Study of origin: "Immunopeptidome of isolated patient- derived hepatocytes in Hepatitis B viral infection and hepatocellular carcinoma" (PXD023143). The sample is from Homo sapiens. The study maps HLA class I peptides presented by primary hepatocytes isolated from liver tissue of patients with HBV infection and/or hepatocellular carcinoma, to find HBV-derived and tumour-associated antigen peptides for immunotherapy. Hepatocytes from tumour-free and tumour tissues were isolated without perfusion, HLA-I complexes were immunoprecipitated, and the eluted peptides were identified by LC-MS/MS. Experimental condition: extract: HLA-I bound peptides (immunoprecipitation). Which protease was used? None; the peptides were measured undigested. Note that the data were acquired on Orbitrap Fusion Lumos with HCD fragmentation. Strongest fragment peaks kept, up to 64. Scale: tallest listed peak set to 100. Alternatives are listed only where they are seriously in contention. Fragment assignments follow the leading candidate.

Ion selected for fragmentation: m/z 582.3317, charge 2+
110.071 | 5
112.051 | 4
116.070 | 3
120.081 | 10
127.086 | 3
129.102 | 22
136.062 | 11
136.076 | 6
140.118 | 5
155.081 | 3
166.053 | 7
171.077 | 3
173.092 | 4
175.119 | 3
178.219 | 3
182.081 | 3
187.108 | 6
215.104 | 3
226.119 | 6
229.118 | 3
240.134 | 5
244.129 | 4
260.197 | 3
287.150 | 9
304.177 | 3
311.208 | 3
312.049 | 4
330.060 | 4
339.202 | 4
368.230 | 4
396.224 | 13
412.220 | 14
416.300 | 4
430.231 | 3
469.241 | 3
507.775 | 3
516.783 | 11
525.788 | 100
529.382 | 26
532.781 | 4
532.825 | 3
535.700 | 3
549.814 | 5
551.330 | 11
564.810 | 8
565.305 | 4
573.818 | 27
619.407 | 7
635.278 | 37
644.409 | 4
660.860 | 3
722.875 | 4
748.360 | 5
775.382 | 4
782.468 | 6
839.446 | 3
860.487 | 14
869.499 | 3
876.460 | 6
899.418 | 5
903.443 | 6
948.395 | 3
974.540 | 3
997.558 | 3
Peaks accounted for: [(416.300, "y3"), (529.382, "y4"), (644.409, "y5"), (860.487, "y7"), (304.177, "b2"), (635.278, "b5"), (748.360, "b6"), (876.460, "b7"), (516.783, "b8(2+)"), (287.150, "b2-NH3"), (507.775, "b8-H2O(2+)"), (573.818, "p-NH3(2+)"), (120.081, "Imm-F")]
Proposed peptide: FRSEDIKRL (99%)
Elemental formula: C51H86N16O15
Share of listed intensity explained: 31%
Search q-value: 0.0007
Source protein: Conserved oligomeric Golgi complex subunit 4 (COG4, Q9H9E3)
Location: 775-783
Protein's organism: Homo sapiens
Order taken from the database: F1-R2, S3-E4